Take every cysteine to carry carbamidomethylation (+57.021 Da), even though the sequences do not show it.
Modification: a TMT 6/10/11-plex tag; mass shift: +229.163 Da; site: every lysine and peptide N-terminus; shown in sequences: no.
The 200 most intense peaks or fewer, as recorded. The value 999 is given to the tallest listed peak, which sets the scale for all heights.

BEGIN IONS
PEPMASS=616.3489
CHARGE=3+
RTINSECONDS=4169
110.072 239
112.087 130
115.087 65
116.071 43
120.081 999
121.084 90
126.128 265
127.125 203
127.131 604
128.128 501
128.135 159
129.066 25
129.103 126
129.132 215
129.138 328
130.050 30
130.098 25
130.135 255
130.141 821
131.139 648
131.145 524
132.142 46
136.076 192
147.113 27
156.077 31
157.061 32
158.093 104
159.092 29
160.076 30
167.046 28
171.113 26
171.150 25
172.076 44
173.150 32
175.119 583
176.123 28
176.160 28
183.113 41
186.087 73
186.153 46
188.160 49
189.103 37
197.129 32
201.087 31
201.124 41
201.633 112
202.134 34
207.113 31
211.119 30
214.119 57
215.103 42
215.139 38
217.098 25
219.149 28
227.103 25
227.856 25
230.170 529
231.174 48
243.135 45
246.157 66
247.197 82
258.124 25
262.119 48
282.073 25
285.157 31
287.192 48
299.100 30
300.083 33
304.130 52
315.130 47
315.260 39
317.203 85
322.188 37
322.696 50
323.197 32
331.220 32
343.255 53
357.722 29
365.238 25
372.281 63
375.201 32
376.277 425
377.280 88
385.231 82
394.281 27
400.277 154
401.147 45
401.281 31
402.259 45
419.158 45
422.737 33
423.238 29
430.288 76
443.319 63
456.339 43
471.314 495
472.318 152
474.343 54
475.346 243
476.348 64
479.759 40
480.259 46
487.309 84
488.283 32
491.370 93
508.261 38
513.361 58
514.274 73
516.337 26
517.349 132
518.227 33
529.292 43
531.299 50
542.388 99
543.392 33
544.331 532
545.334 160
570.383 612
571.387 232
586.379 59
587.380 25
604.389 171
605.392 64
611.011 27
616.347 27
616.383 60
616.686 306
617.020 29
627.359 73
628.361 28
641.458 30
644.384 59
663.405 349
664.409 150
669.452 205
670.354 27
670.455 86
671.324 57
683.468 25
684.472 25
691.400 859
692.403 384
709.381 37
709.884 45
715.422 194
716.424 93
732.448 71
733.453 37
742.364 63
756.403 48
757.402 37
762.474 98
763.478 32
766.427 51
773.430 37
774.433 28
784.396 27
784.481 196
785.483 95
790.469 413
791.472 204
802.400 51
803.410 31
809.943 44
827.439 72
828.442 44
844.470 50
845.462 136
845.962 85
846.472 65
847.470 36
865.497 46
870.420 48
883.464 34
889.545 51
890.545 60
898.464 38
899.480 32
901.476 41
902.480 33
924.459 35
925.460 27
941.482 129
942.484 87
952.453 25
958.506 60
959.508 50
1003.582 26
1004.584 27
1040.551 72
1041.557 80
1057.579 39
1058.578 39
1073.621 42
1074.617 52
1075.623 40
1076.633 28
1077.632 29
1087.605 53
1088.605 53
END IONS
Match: SLGGFVVNAELEARR [confident, 99%]
Modified residues: only the fixed ones
Molecular formula: C78[13C]4H136N23[15N]O24
Error: -0.8 ppm
Share of listed intensity explained: 61%
Cleavages seen: 14 of 14
Neutral mass: 1846.025 Da
Stretches of unproven order: none
Fragment ions: 112.087: R-NH3 immonium | 120.081: F immonium | 121.084: F immonium isotope | 126.128: reporter ion | 127.125: reporter ion | 127.131: reporter ion | 128.128: reporter ion | 128.135: reporter ion | 129.132: reporter ion | 129.138: reporter ion | 130.135: reporter ion | 130.141: reporter ion | 131.139: reporter ion | 131.145: reporter ion | 132.142: reporter ion isotope | 158.093: y1-NH3 | 171.113: LG internal | 175.119: y1 | 176.123: y1 isotope | 186.087: NA internal | 201.087: AE internal | 201.633: y3 2+ | 202.134: y3 2+ isotope | 214.119: VN internal | 215.139: EL-CO internal | 230.170: whole tag | 231.174: whole tag isotope | 243.135: EL internal | 262.119: GGF internal | 285.157: VNA internal | 315.130: NAE internal | 317.203: b1 | 322.696: y5 2+ | 323.197: y5 2+ isotope | 331.220: y2 | 375.201: LGGF internal | 385.231: y3-NH3 | 402.259: y3 | 422.737: y7 2+ | 423.238: y7 2+ isotope | 430.288: b2 | 479.759: y8 2+ | 480.259: y8 2+ isotope | 487.309: b3 | 514.274: y4-NH3 | 516.337: a4 | 529.292: y9 2+ | 531.299: y4 | 544.331: b4 | 545.334: b4 isotope | 616.347: precursor 3+ | 627.359: y5-NH3 | 628.361: y5-NH3 isotope | 644.384: y5 | 663.405: a5 | 664.409: a5 isotope | 691.400: b5 | 692.403: b5 isotope | 709.381: y13 2+ | 709.884: y13 2+ isotope | 756.403: y6-NH3 | 757.402: y6-NH3 isotope | 762.474: a6 | 763.478: a6 isotope | 773.430: y6 | 774.433: y6 isotope | 790.469: b6 | 791.472: b6 isotope | 827.439: y7-NH3 | 828.442: y7-NH3 isotope | 844.470: y7 | 889.545: b7 | 941.482: y8-NH3 | 942.484: y8-NH3 isotope | 958.506: y8 | 959.508: y8 isotope | 1003.582: b8 | 1004.584: b8 isotope | 1040.551: y9-NH3 | 1041.557: y9-NH3 isotope | 1057.579: y9 | 1058.578: y9 isotope | 1074.617: b9 | 1075.623: b9 isotope | 1076.633: b9 2nd isotope | 1077.632: b9 3rd isotope

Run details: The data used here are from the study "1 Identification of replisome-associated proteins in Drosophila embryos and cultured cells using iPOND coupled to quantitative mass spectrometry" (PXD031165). The sample was prepared from Drosophila melanogaster. Conditions of this sample: extract: iPOND streptavidin pull-down of EdU-labelled nascent chromatin; multiplexed conditions: EdU pulse and thymidine chase replicates. Protease: trypsin. Fragmented using HCD.